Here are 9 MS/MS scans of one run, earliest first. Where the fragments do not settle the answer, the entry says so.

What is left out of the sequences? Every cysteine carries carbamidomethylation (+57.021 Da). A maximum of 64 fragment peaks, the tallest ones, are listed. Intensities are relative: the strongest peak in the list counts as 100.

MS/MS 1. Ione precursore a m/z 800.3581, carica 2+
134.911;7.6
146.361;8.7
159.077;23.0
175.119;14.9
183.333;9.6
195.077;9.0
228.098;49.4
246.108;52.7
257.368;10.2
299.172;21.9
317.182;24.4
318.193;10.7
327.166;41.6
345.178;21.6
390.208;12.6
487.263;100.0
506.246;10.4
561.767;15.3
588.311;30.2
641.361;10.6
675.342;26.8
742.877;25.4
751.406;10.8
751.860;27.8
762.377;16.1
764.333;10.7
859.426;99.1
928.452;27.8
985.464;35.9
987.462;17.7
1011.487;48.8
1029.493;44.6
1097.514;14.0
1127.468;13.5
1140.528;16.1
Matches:
1. TGSVQTS(+79.97)PSSTPGTGR - 98%
Precursor mass error: +4.9 ppm; Intensity explained: 65%; Residues the ladder does not order: T1-G2, T6-S7, G13-G15
Fragment matches: b2 at 159.077, y1 at 175.119, b3-H2O at 228.098, b3 at 246.108, a4 at 317.182, b4-H2O at 327.166, b4 at 345.178, y4 at 390.208, y5 at 487.263, y6 at 588.311, y7 at 675.342, y8 at 762.377, y9 at 859.426, y10-H3PO4 at 928.452, y11-H3PO4 at 1029.493, y11 at 1127.468

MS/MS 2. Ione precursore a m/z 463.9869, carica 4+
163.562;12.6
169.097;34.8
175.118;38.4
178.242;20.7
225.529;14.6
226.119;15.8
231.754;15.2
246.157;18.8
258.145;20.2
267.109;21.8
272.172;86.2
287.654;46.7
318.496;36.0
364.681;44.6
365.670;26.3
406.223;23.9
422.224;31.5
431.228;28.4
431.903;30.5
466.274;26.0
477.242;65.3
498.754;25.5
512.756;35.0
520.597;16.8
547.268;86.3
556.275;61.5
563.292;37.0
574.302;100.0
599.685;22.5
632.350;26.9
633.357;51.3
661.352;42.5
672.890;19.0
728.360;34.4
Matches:
1. HEARPHPQASPAPAMQK - 90%
Precursor mass error: +1.2 ppm; Intensity explained: 53%; Residues the ladder does not order: H1-E2, A3-H6, P7-Q8, P11-A12, A14-K17
Fragment matches: PA internal at 169.097, PQ internal at 226.119, y2-NH3 at 258.145, b2 at 267.109, y5++ at 287.654, b8+++ at 318.496, b6++ at 364.681, y4 at 477.242, b9++ at 512.756, b10-H2O++ at 547.268, b10++ at 556.275, y11++ at 563.292, y5 at 574.302, b6 at 728.360

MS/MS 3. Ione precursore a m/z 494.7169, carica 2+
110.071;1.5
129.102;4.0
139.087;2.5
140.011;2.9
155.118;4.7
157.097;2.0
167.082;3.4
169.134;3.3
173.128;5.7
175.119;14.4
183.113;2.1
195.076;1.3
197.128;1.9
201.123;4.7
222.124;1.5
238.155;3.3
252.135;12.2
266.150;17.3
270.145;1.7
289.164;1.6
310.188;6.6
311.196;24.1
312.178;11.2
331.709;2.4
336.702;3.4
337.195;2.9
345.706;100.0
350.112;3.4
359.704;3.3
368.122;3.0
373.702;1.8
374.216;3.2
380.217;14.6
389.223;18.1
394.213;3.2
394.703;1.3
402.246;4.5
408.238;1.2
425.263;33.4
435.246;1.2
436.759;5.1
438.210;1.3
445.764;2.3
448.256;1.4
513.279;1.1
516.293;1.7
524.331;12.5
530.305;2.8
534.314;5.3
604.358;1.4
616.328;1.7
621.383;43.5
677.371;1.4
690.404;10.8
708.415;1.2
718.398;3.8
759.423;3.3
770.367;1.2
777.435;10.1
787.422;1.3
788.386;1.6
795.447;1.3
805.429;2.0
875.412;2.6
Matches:
1. SGS(+79.97)FQGAVR - 80%
2. S(+79.97)GSFQGAVR - 5%
The site of the modification is ambiguous.
Fragment matches (best match): y1 at 175.119, y7-H3PO4++ at 373.702, y4 at 402.246, y5-NH3 at 513.279, y5 at 530.305, y6 at 677.371

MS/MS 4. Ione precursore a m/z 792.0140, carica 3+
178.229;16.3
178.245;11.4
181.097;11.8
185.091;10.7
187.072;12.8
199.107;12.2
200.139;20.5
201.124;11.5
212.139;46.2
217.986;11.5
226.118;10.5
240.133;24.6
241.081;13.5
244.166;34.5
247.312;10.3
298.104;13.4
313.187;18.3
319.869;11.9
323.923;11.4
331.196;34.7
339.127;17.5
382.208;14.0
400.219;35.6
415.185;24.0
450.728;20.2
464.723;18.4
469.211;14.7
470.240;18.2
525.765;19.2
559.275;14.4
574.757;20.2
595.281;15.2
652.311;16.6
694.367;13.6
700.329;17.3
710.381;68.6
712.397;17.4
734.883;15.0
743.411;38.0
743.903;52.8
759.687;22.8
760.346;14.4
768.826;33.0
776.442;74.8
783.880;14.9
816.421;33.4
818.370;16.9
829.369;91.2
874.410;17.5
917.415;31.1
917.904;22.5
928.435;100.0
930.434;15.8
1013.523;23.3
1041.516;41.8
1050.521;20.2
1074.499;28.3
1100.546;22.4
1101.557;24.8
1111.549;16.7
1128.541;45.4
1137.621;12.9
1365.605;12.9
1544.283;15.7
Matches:
1. SPERTEEVLSPDGS(+79.97)PSKS(+79.97)PSK - 80%
2. SPERTEEVLSPDGS(+79.97)PSKSPS(+79.97)K - 10%
The site of the modification is ambiguous.
Fragment matches (best match): b2 at 185.091, y3-H2O at 313.187, y3 at 331.196, y4-H3PO4 at 400.219, b7++ at 415.185, b8++ at 464.723, b4 at 470.240, y11-H3PO4++ at 574.757, b6 at 700.329, y7-H3PO4 at 712.397, b7 at 829.369, b8 at 928.435, a9 at 1013.523, b9 at 1041.516, b10 at 1128.541

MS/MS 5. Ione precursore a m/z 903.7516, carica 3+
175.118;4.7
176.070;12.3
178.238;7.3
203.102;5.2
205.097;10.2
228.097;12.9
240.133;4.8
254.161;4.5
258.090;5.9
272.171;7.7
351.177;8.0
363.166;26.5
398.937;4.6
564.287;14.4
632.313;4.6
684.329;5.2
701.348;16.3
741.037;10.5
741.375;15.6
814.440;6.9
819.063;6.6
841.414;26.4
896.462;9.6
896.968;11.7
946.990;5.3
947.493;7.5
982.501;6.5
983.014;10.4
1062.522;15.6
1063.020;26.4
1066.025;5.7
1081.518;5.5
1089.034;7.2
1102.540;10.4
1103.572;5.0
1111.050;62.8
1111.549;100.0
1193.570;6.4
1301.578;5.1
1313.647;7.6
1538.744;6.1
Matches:
1. SAS(+79.97)YPCATPRPGAPETTALHGGFQR - 50%
2. S(+79.97)ASYPCATPRPGAPETTALHGGFQR - 45%
3. SASY(+79.97)PCATPRPGAPETTALHGGFQR - 5%
The site of the modification is ambiguous.
Fragment matches (best match): y1 at 175.118, b3-H3PO4 at 228.097, y6++ at 351.177, y5 at 564.287, y6-NH3 at 684.329, y6 at 701.348, y7 at 814.440, y17++ at 896.462, y17++ iso1 at 896.968, y18++ at 946.990, y18++ iso1 at 947.493, y19++ at 982.501, y20++ at 1062.522, y20++ iso1 at 1063.020, b22-H3PO4++ at 1081.518, y21-NH3++ at 1102.540, y21++ at 1111.050, y21++ iso1 at 1111.549, y12 at 1313.647, y15 at 1538.744

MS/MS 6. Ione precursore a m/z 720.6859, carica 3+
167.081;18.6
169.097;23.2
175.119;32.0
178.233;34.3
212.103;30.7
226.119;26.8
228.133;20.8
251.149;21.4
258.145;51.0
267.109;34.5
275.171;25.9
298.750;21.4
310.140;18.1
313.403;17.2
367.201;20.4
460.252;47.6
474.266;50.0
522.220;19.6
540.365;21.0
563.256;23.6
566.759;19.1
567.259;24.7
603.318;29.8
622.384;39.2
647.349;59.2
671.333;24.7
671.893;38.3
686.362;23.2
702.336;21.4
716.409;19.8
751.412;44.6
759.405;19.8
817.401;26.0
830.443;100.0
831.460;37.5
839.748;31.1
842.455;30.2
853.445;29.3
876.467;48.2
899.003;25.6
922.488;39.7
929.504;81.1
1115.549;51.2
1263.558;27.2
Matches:
1. KPTEFIGGVSS(+79.97)TTQSWVQK - 45%
2. KPTEFIGGVS(+79.97)STTQSWVQK - 30%
3. KPTEFIGGVSST(+79.97)TQSWVQK - 10%
The site of the modification is ambiguous.
Fragment matches (best match): IGG internal at 228.133, y2-NH3 at 258.145, y2 at 275.171, b5 at 603.318, y5 at 647.349, b6 at 716.409, b8 at 830.443, y7 at 876.467, b9 at 929.504

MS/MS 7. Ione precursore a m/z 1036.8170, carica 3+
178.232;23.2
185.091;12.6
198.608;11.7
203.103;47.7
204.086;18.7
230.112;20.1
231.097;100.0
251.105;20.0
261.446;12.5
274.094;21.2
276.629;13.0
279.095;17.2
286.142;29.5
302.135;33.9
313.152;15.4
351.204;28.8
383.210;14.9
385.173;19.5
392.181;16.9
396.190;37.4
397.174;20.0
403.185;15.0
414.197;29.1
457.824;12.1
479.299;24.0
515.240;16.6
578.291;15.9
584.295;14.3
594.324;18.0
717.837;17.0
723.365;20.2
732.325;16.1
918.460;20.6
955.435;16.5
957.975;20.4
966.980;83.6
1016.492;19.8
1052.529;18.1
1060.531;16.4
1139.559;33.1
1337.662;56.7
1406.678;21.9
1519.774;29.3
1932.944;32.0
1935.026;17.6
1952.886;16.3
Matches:
1. TEATQGLDYVPSAGTIS(+79.97)PTSSLEEDKGFK - 95%
Precursor mass error: +2.2 ppm; Intensity explained: 64%; Residues the ladder does not order: T1-E2, Q5-S17, P18-T19, S21-E23, G27-K29
Fragment matches: PS internal at 185.091, a2 at 203.103, TQ internal at 230.112, b2 at 231.097, GLD internal at 286.142, b3 at 302.135, PSAG internal at 313.152, y3 at 351.204, b4-H2O at 385.173, LDY internal at 392.181, b4 at 403.185, QGLD internal at 414.197, y4 at 479.299, y5 at 594.324, y6 at 723.365, y18-H3PO4++ at 918.460, y19-H3PO4++ at 966.980, y9 at 1052.529, y10 at 1139.559, y12 at 1337.662, y13-H3PO4 at 1406.678, y14-H3PO4 at 1519.774, y19-H3PO4 at 1932.944

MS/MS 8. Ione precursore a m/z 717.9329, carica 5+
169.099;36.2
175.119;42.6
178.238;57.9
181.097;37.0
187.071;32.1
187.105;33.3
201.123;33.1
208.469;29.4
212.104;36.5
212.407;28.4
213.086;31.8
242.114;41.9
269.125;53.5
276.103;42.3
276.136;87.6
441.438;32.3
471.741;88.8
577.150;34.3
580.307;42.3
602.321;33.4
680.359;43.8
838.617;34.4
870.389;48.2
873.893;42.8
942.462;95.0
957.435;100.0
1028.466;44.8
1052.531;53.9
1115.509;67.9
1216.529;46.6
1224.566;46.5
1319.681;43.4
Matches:
1. GPSPLVTMTPAVPAVT(+79.97)PVDEESSDGEPDQEAVQR - 25%
2. GPSPLVTMT(+79.97)PAVPAVTPVDEESSDGEPDQEAVQR - 15%
3. GPSPLVTMTPAVPAVTPVDEESS(+79.97)DGEPDQEAVQR - 10%
4. GPSPLVTMTPAVPAVTPVDEES(+79.97)SDGEPDQEAVQR - 5%
5. other - 45%
The site of the modification is ambiguous.
Fragment matches (best match): y1 at 175.119, b3 at 242.114, y8++ at 471.741, y5 at 602.321, y8 at 942.462, b11 at 1052.531, b14 at 1319.681

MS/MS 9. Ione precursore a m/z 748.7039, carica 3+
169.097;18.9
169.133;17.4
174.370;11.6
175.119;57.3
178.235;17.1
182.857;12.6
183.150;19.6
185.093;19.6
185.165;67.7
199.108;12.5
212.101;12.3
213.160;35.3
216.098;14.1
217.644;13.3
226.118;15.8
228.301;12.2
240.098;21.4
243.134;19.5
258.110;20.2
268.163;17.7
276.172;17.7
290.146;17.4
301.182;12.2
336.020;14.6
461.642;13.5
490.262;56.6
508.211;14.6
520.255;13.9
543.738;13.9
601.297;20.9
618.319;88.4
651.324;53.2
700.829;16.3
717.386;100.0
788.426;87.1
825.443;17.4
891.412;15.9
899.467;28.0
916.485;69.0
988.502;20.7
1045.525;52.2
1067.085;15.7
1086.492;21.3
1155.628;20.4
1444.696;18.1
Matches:
1. VLTNFKS(+79.97)SEIEQAVQSLDR - 50%
2. VLT(+79.97)NFKSSEIEQAVQSLDR - 30%
3. VLTNFKSS(+79.97)EIEQAVQSLDR - 20%
The site of the modification is ambiguous.
Fragment matches (best match): y1 at 175.119, a2 at 185.165, b2 at 213.160, TN internal at 216.098, EQ-H2O internal at 240.098, EI internal at 243.134, EQ internal at 258.110, FK internal at 276.172, y2 at 290.146, y4 at 490.262, y5-NH3 at 601.297, y5 at 618.319, y6 at 717.386, y7 at 788.426, y8 at 916.485, b9-H3PO4 at 988.502, y9 at 1045.525, b9 at 1086.492

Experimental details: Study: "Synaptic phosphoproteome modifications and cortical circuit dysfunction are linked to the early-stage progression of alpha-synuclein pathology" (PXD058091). The sample originates from Mus musculus. Recorded for this sample: strain: C57; material: sensorimotor cortex homogenate; treatment: alpha-synuclein preformed fibrils; time: 3 months post-injection; extract: phosphopeptide enrichment (PolyMAC). Digest: trypsin. How were the spectra acquired? On Orbitrap Fusion Lumos, using HCD.